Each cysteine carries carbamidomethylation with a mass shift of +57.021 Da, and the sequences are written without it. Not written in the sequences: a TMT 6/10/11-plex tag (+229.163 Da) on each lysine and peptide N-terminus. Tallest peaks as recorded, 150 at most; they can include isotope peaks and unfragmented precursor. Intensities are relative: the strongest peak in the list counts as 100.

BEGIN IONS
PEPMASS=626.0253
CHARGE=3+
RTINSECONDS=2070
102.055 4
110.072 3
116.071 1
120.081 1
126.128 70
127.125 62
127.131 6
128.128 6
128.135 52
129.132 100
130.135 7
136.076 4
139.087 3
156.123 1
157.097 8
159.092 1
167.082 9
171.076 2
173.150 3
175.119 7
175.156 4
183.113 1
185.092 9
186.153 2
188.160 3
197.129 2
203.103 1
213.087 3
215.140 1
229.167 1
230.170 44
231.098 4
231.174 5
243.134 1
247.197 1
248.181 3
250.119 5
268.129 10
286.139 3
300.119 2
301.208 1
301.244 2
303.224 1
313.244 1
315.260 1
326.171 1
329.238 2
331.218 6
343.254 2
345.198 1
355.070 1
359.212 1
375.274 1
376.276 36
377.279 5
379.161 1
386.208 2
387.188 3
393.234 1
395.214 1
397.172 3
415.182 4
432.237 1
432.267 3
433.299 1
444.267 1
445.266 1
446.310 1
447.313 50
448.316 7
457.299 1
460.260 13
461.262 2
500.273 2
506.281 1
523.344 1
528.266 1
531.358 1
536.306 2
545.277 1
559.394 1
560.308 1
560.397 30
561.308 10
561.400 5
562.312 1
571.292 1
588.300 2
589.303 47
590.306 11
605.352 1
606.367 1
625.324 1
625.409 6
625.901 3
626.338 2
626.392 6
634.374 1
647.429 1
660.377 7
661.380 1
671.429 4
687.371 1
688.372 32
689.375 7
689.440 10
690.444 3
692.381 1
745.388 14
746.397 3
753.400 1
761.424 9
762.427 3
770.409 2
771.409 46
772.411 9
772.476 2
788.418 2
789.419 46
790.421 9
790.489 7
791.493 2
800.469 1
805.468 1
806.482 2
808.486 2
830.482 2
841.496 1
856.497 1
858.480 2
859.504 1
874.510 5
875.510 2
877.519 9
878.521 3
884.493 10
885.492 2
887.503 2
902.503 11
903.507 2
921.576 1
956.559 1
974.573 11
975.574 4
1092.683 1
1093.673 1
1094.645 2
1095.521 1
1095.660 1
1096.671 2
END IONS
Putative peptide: TEEVTIPSTELAK
P(correct): 0.99
PTMs: only the fixed ones; Elemental formula: C77[13C]8H144N16[15N]2O28; Theoretical neutral mass: 1875.0607 Da; Matched intensity: 85%; Backbone bonds with an ion: 12 of 12; From protein: 26S proteasome non-ATPase regulatory subunit 8 (psmd8, Q6IQH4); Residues: 242-254; Taxon: Danio rerio; Precursor neutral mass: 1875.054 Da; Residues the ladder does not order: none
Peak identities: {"376.276": "y1", "447.313": "y2", "560.397": "y3", "689.440": "y4", "790.489": "y5", "877.519": "y6", "974.573": "y7", "331.218": "b1", "460.260": "b2", "589.303": "b3", "688.372": "b4", "789.419": "b5", "902.503": "b6", "671.429": "y4-H2O", "772.476": "y5-H2O", "859.504": "y6-H2O", "956.559": "y7-H2O", "571.292": "b3-H2O", "771.409": "b5-H2O", "884.493": "b6-H2O", "303.224": "a1", "432.267": "a2", "561.308": "a3", "660.377": "a4", "761.424": "a5", "874.510": "a6", "157.097": "int. PS-CO", "167.082": "int. PS-H2O", "185.092": "int. PS", "197.129": "int. TI-H2O", "203.103": "int. TE-CO", "213.087": "int. TE-H2O", "215.140": "int. TI", "231.098": "int. TE", "243.134": "int. EL", "268.129": "int. PST-H2O", "286.139": "int. PST", "415.182": "int. PSTE", "528.266": "int. PSTEL", "102.055": "immonium E", "230.170": "cleaved tag", "126.128": "reporter ion", "127.125": "reporter ion", "127.131": "reporter ion", "128.128": "reporter ion", "128.135": "reporter ion", "129.132": "reporter ion", "130.135": "reporter ion", "231.174": "cleaved tag M+1", "377.279": "y1 M+1", "448.316": "y2 M+1", "461.262": "b2 M+1", "561.400": "y3 M+1", "562.312": "a3 M+1", "590.306": "b3 M+1", "661.380": "a4 M+1", "689.375": "b4 M+1", "690.444": "y4 M+1", "762.427": "a5 M+1", "772.411": "b5-H2O M+1", "790.421": "b5 M+1", "791.493": "y5 M+1", "875.510": "a6 M+1", "878.521": "y6 M+1", "885.492": "b6-H2O M+1", "903.507": "b6 M+1", "975.574": "y7 M+1"}

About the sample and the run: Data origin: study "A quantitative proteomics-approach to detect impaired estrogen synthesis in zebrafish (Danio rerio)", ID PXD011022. Sample species: Danio rerio. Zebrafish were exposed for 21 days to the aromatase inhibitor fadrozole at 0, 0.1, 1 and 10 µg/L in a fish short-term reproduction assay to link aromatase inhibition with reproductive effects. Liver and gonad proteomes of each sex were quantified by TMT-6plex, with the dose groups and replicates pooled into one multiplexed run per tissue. Protease: trypsin. Spectra were acquired on Q Exactive.